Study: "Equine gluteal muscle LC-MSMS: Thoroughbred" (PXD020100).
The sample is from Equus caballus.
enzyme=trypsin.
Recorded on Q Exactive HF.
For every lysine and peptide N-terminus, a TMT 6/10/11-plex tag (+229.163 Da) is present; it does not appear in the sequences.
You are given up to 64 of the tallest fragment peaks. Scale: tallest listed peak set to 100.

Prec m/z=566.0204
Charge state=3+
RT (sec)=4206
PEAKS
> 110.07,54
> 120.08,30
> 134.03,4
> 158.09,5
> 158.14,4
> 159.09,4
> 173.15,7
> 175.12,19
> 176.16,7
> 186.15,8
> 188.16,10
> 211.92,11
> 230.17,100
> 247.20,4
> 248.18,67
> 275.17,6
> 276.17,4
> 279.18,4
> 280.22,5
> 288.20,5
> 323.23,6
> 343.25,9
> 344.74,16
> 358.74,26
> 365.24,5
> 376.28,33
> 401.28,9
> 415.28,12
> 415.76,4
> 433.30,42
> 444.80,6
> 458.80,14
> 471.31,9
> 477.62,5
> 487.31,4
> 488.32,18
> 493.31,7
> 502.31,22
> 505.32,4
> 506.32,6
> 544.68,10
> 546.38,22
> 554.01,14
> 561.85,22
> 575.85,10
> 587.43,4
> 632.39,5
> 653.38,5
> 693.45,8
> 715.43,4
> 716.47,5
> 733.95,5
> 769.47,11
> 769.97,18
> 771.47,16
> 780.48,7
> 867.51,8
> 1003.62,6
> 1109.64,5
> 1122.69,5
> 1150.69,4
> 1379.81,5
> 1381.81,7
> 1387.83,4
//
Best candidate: KELSSFIGK (0.99)
Modifications: only the fixed ones
Elemental formula: C70[13C]12H137N14[15N]3O20
Intensity explained: 45%
Cleavages seen: 8 of 8
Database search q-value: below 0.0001
Species: Equus caballus
Measured neutral mass: 1695.039 Da
Peak identities: 376.28 y1; 433.30 y2; 546.38 y3; 693.45 y4; 780.48 y5; 867.51 y6; 1109.64 y8; 587.43 b1; 716.47 b2; 358.74 b2(2+); 415.28 b3(2+); 458.80 b4(2+); 1003.62 b5; 502.31 b5(2+); 1150.69 b6; 575.85 b6(2+); 632.39 b7(2+); 493.31 b5-H2O(2+); 1122.69 a6; 120.08 immonium F; 230.17 intact tag